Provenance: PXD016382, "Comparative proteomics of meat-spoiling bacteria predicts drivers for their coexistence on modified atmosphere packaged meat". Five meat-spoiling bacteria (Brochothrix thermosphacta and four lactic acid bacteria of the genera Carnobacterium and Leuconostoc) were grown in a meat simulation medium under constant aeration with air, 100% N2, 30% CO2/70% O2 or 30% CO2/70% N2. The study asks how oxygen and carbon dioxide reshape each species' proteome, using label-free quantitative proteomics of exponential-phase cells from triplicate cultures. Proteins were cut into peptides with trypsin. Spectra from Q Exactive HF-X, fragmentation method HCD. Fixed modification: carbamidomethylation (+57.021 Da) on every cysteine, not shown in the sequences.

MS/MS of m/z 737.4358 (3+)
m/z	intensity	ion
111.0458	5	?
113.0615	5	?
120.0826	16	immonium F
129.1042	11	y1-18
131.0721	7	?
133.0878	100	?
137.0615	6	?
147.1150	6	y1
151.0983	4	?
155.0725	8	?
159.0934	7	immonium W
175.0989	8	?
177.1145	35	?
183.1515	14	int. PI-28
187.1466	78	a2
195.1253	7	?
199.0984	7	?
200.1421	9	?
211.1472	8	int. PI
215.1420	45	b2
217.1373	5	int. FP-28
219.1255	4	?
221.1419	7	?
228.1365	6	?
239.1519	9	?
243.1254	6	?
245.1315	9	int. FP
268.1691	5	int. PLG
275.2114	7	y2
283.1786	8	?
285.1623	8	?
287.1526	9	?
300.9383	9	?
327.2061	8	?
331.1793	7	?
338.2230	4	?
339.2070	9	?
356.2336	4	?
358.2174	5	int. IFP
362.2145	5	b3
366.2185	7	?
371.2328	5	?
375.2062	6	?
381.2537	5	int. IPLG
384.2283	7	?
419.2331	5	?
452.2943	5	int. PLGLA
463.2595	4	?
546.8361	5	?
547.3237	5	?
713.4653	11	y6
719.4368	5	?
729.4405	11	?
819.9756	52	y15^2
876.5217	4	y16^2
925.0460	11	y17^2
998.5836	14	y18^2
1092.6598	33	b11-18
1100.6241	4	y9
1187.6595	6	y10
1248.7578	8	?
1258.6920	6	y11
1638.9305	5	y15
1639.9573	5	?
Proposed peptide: TIFPIPLGLASSWNPELVKK
Confidence: 99%
Alternative assignments: none
PTMs: none
Elemental formula: C106H168N24O27
Calculated monoisotopic mass: 2209.2511 Da
Error: +15.6 ppm
Bonds covered: 10 of 19
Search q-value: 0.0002
From protein: beta-glucosidase (CKN69_05180, A0A7Z8D0C9)
Protein positions: 95-114
Order taken from the database: T1-I2, P6-L9, S12-N14, P15-V18